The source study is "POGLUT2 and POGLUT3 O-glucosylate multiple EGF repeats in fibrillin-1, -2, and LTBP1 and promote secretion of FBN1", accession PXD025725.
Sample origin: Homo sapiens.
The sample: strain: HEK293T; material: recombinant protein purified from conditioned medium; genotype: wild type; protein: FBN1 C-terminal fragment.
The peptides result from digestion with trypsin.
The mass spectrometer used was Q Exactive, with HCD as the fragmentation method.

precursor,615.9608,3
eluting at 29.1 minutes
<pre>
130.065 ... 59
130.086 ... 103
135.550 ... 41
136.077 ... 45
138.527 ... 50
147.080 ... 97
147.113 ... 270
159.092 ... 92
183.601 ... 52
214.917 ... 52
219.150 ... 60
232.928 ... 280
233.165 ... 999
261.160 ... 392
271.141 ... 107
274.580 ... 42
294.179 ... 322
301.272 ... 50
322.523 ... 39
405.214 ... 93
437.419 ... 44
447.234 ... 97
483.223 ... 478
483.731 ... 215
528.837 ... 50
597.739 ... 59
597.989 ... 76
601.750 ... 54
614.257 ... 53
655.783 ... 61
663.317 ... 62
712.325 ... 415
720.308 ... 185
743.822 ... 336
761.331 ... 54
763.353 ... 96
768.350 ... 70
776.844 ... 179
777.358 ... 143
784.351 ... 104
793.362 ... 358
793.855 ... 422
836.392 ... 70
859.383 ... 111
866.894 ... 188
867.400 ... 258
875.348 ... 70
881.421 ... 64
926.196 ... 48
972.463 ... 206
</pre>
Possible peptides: {"LFVGNLPADITEDEFK with a potassium ion in place of a proton (+37.956 Da) (unlocalised)": "fairly confident, 90%"}
Protein match: Splicing factor, proline- and glutamine-rich (SFPQ, P23246)
Position in protein: 299-314
Taxon: Homo sapiens
Precursor neutral mass: 1844.861 Da
Peak identities: 147.11 is y1 | 294.18 is y2 | 768.35 is y6 | 881.42 is y7 | 601.75 is y10^2+ | 743.82 is y13^2+ | 793.36 is y14^2+ | 866.89 is y15^2+ | 261.16 is b2 | 130.09 is y1-NH3 | 405.21 is y3-H2O | 784.35 is y14-H2O^2+ | 233.17 is a2 | 271.14 is VGN internal | 867.40 is y15^2+ iso1